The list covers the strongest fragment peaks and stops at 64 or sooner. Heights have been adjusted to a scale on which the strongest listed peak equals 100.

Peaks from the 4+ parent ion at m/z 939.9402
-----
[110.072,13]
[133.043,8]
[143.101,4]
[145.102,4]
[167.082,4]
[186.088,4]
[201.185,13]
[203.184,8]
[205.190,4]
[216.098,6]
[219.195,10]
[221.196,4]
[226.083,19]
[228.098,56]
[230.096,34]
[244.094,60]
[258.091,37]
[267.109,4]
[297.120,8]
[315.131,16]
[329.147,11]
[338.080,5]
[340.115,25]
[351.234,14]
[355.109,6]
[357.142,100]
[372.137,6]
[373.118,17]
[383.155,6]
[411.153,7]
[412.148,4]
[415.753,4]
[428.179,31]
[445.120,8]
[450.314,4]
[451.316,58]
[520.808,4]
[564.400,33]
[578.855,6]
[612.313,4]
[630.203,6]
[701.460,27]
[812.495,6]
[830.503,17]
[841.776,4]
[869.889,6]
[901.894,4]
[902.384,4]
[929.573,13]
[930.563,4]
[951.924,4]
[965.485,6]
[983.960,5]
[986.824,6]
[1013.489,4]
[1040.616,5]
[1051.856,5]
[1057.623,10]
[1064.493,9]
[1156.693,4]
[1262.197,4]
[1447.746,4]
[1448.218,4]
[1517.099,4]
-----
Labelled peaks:
y1	451.316
y2	564.400
y3	701.460
y3²⁺	351.234
y4	830.503
y4²⁺	415.753
y5	929.573
y6	1057.623
y7	1156.693
y7²⁺	578.855
y23³⁺	986.824
b2	228.098
b3	357.142
b4	428.179
y4-H2O	812.495
y6-NH3	1040.616
y6-NH3²⁺	520.808
b3-NH3	340.115
b4-NH3	411.153
a3	329.147
int AN	186.088
int NE-CO	216.098
int NE-H2O	226.083
int PC[+57.0215]-CO	230.096
int NE	244.094
int PC[+57.0215]	258.091
int EH	267.109
int NEA-H2O	297.120
int NEA	315.131
int NPC[+57.0215]	372.137
int PC[+57.0215]D	373.118
int PC[+57.0215]PC[+57.0215]D	630.203
H immonium	110.072
C(cam) immonium	133.043
y5 13C	930.563
Best hit: [+42.0106]-ANEANPC[+57.0215]PC[+57.0215]DIGHRLDYGGM[+15.9949]GQEVQVEHIK[+304.2054]
Certainty: 0.90
Lower-ranked matches: none in contention
Modified residues: acetylation on the N-terminus, carbamidomethylation on C7, carbamidomethylation on C9, oxidation on M20 and an iTRAQ 8-plex tag on K30
Calculated monoisotopic mass: 3755.7397 Da
Backbone bonds with an ion: 11 of 29
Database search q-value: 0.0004
Protein match: Carboxymethylenebutenolidase homolog (Cmbl, Q7TP52)
Order not fixed by the main ion series: A1-N2, N5-C7, P8-E23

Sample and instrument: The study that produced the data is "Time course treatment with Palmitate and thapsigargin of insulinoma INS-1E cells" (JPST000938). The origin of the sample is Rattus rattus. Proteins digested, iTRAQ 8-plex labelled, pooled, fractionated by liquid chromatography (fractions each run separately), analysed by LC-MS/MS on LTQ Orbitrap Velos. Sample details: material: INS-1E insulinoma cells; strain: INS-1E. The proteins had been digested by trypsin. Instrument used: LTQ Orbitrap Velos. Fragmentation used: HCD.